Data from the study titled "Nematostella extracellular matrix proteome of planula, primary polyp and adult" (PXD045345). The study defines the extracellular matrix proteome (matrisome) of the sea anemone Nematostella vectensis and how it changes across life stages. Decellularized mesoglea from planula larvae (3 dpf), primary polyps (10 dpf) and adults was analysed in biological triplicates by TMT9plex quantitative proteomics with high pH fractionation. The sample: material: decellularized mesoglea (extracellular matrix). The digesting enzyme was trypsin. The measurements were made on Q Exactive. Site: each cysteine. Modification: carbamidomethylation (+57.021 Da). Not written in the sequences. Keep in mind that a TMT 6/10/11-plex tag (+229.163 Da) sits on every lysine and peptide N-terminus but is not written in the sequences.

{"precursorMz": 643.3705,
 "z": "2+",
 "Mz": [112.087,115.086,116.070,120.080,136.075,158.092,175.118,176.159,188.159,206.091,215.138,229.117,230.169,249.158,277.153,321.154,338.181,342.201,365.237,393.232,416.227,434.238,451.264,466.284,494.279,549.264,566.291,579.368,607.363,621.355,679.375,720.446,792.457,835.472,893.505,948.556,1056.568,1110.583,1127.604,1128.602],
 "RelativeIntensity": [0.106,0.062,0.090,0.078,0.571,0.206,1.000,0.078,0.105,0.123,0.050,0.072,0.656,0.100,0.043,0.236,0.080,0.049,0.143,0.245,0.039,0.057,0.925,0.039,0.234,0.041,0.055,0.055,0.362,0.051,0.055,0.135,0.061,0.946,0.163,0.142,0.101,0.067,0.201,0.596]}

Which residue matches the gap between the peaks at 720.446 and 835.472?
The residue matching the gap of 115.026 is aspartate (D), residue mass 115.027.

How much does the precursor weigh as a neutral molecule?
1284.726 Da. Working: subtract the proton mass 1.00728 from the m/z, then multiply by 2.

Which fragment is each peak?
  112.087 imm R-NH3
  136.075 imm Y
  158.092 y1-NH3
  175.118 y1
  215.138 internal TL
  229.117 internal ID
  230.169 intact tag
  249.158 internal LY-CO
  277.153 internal LY
  321.154 y2-NH3
  338.181 y2
  342.201 internal LID
  365.237 a1
  393.232 b1
  434.238 y3-NH3
  451.264 y3
  466.284 a2
  494.279 b2
  549.264 y4-NH3
  566.291 y4
  579.368 a3
  607.363 b3
  679.375 y5
  720.446 b4
  792.457 y6
  835.472 b5
  893.505 y7
  948.556 b6

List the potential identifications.
YTLIDLYR
Certainty: almost certain

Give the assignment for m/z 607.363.
The ion observed at m/z 607.363 is b3. It represents the first 3 residues (YTL), charge 1+.

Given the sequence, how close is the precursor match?
Calculated m/z: 643.3713; error: -1.3 ppm.